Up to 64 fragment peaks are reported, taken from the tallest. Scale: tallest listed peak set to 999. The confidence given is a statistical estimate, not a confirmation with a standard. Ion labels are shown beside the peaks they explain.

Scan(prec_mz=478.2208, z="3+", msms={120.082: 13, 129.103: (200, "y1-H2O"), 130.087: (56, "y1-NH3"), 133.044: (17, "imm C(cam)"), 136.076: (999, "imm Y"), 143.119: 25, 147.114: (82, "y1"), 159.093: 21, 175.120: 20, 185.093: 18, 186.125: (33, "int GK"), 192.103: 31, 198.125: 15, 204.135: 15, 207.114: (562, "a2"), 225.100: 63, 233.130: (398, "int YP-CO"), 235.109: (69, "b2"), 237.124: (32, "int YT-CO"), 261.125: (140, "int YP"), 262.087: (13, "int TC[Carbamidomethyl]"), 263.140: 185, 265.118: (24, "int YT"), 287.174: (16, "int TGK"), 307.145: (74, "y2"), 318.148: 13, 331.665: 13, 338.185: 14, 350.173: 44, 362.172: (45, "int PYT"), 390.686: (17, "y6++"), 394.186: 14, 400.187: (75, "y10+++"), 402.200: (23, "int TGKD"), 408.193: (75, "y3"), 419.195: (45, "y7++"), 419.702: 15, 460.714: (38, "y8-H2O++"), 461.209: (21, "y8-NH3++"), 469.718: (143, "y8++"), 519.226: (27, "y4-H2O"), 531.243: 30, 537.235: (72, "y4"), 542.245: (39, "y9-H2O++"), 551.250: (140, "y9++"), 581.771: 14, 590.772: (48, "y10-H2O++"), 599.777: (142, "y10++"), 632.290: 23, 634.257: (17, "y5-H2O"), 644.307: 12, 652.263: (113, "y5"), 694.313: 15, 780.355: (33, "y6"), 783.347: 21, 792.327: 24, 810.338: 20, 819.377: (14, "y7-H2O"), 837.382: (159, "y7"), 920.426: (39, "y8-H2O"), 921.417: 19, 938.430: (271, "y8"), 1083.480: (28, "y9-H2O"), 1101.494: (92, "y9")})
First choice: AYPYTGKDETC[Carbamidomethyl]K
Posterior probability: 99%
Chemical formula: C62H93N15O22S
Calculated mass: 1431.6340 Da
Observed mass: 1431.641 Da

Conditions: Taxon: Arabidopsis thaliana. Conditions of this sample: strain: Col-0; genotype: wild type; material: seedlings (cotyledons); treatment: lincomycin; time: 6 days after sowing; extract: soluble protein fraction. Digested with trypsin. Recorded on Q Exactive.